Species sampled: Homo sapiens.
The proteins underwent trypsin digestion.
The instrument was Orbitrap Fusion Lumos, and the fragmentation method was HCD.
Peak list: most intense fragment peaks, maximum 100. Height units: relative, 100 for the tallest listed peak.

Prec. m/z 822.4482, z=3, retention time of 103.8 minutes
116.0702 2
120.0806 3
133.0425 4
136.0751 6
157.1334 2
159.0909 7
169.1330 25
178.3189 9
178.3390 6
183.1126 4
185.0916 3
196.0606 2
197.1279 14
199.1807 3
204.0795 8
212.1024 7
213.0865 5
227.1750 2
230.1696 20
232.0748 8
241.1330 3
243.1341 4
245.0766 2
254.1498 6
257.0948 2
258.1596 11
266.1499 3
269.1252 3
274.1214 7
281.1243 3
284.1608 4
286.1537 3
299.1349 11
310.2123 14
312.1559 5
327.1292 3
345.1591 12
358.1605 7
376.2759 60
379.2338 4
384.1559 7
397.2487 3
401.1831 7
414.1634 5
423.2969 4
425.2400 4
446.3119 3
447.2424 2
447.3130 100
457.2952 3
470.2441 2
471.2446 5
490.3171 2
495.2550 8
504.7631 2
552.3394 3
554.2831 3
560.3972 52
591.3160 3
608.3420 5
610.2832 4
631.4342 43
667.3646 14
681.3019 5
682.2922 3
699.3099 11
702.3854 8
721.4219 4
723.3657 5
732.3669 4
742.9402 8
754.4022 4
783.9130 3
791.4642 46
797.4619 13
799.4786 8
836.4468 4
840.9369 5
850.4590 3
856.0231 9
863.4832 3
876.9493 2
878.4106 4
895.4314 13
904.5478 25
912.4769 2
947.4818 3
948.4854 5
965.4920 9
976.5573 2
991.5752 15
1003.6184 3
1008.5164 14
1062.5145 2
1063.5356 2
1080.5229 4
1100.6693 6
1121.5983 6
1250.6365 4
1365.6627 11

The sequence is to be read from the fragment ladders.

The precursor ion (m/z 822.4482, charge 3+) has a neutral mass of 2464.323 Da.

y ladder as read from the C-terminus, with water plus a proton (19.018) as the base:
y1 376.2759: +357.2581 = K(+229.16)
y2 447.3130: +71.0371 = A
y3 560.3972: +113.0842 = L/I
y4 631.4342: +71.0370 = A
y5 791.4642: +160.0300 = C(+57.02)
y6 904.5478: +113.0836 = L/I
y7 1003.6184: +99.0706 = V
y8 1100.6693: +97.0509 = P
Whole peptide (MH+) minus the last y ion: 1364.66 = a gap (residues unknown)

We read the b series from the N-terminus, starting from a proton (1.007):
b2 286.1537: +285.1464 = a gap, perhaps E + R, or V + W
b3 401.1831: +115.0294 = D
b? 699.3099: +298.1268 = a gap (residues unknown)
b? 895.4314: +196.1215 = a gap, perhaps P + V
b? 1008.5164: +113.0850 = L/I
b? 1121.5983: +113.0819 = L/I
b? 1250.6365: +129.0382 = E
b? 1365.6627: +115.0262 = D

What the steps support is [285.1464 Da]D[298.1268 Da][196.1215 Da]LLEDPVLC(cam)ALAK(tmt); they leave the rest open. L is written for L/I.

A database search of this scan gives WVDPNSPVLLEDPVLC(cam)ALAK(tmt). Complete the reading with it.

- WV: calculated 285.148, observed 285.1464
- PNS: calculated 298.128, observed 298.1268
- PV: calculated 196.121, observed 196.1215
Whole peptide: calculated 2464.324 Da, measured 2464.323.

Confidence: very high, 99%
Peak annotations: 447.3130 (y2); 376.2759 (y1); 560.3972 (y3); 791.4642 (y5); 631.4342 (y4); 169.1330 (internal-PV-CO); 904.5478 (y6); 230.1696 (tag ion); 667.3646 (internal-PVLLED); 310.2123 (internal-PVL); 1008.5164 (b9); 197.1279 (internal-PV); 895.4314 (b8); 345.1591 (internal-LC(cam)A); 299.1349 (internal-PNS); 1365.6627 (b12); 699.3099 (b6); 258.1596 (a2); 204.0795 (internal-C(cam)A-CO); 495.2550 (internal-PNSPV); 232.0748 (internal-C(cam)A); 401.1831 (b3); 159.0909 (imm. W); 358.1605 (internal-LED); 274.1214 (internal-LC(cam)); 212.1024 (internal-PN); 1100.6693 (y8); 1121.5983 (b10); 471.2446 (internal-LLED); 312.1559 (internal-VDP); 608.3420 (internal-PNSPVL); 213.0865 (internal-DP); 414.1634 (internal-DPNS); 681.3019 (b6-H2O); 133.0425 (imm. C(cam)); 284.1608 (internal-SPV); 1250.6365 (b11); 425.2400 (internal-DPVL); 423.2969 (internal-PVLL); 878.4106 (b8-NH3); 243.1341 (internal-LE); 552.3394 (internal-PVLLE); 281.1243 (internal-PNS-H2O); 185.0916 (internal-SP); 286.1537 (b2); 1003.6184 (y7); 199.1807 (internal-LL-CO); 327.1292 (internal-DPN); 266.1499 (internal-SPV-H2O); 227.1750 (internal-LL); 245.0766 (internal-ED); 470.2441 (internal-PVLC(cam))